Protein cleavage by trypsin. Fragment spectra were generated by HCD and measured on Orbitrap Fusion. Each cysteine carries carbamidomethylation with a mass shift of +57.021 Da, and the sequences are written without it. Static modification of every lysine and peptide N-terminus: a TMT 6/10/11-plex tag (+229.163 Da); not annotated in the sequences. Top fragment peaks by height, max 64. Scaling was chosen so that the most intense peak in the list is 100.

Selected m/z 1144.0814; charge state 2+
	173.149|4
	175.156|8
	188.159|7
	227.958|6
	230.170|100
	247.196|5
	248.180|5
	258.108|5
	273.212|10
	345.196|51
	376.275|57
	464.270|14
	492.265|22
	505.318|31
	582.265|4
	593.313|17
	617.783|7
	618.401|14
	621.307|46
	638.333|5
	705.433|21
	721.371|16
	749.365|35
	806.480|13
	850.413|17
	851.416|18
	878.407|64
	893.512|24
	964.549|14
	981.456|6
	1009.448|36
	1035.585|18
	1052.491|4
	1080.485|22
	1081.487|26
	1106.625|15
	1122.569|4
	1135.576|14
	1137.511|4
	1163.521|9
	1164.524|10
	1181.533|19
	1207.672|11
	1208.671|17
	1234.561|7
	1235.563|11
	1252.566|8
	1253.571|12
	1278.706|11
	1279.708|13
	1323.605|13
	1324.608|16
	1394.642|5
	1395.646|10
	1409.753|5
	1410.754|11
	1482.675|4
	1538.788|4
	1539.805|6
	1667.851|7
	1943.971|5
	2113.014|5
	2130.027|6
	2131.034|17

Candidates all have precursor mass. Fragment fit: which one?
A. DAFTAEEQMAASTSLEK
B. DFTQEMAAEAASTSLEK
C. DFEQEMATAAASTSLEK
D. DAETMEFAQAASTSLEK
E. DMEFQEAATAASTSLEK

C, peptide DFEQEMATAAASTSLEK. b and y ions that find a matching peak: 12 for A, 18 for B, 24 for C, 12 for D and 16 for E.

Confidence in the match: firm, 99%
Peak identities: 230.170 tag ion | 258.108 int(EQ) | 345.196 b1 | 376.275 y1 | 464.270 a2 | 492.265 b2 | 505.318 y2 | 593.313 a3 | 618.401 y3 | 621.307 b3 | 705.433 y4 | 721.371 a4 | 749.365 b4 | 806.480 y5 | 850.413 a5 | 851.416 a5 isotope | 878.407 b5 | 893.512 y6 | 964.549 y7 | 981.456 a6 | 1009.448 b6 | 1035.585 y8 | 1052.491 a7 | 1080.485 b7 | 1081.487 b7 isotope | 1106.625 y9 | 1163.521 b8-H2O | 1164.524 b8-H2O isotope | 1181.533 b8 | 1207.672 y10 | 1234.561 b9-H2O | 1252.566 b9 | 1253.571 b9 isotope | 1278.706 y11 | 1279.708 y11 isotope | 1323.605 b10 | 1324.608 b10 isotope | 1394.642 b11 | 1409.753 y12 | 1538.788 y13 | 1539.805 y13 isotope